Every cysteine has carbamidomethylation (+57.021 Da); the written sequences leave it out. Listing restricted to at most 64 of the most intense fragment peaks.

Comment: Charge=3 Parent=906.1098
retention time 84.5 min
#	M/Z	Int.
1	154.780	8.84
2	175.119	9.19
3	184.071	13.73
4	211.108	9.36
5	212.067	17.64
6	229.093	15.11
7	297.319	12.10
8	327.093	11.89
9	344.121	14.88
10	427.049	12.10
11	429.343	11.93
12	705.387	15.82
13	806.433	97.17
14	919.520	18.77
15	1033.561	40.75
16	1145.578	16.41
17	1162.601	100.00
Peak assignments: 1162.601 (y10), 806.433 (y7), 1033.561 (y9), 919.520 (y8), 212.067 (b2-17), 1145.578 (y10-17), 705.387 (y6), 229.093 (b2), 344.121 (b3), 327.093 (b3-17), 175.119 (y1)
Rank 1: NNDPDTTEVNLNNIENITTQTLSR
Probability: 90%
Molecular formula: C110H182N34O46 | Monoisotopic mass: 2715.2947 Da | Share of listed intensity explained: 84% | Bonds covered: 8 of 23 | Organism: Mus musculus | Measured neutral mass: 2715.308 Da | Order taken from the database: P4-I14, T19-S23

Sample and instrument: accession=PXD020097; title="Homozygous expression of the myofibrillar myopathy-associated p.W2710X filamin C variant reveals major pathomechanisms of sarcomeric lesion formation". Sampled organism(s): Mus musculus. Laser microdissection of type I and II soleus fiber sarcoplasm; formic acid lysis, reduction/alkylation, tryptic digestion; ~200 ng peptides on UltiMate 3000 nano LC coupled to Q Exactive, label-free DDA; Mascot search, spectral counting. Experimental condition: material: soleus muscle fiber sarcoplasm, laser-microdissected; extract: tryptic digest. The protein sample was treated with trypsin for digestion. Acquisition was done on Q Exactive.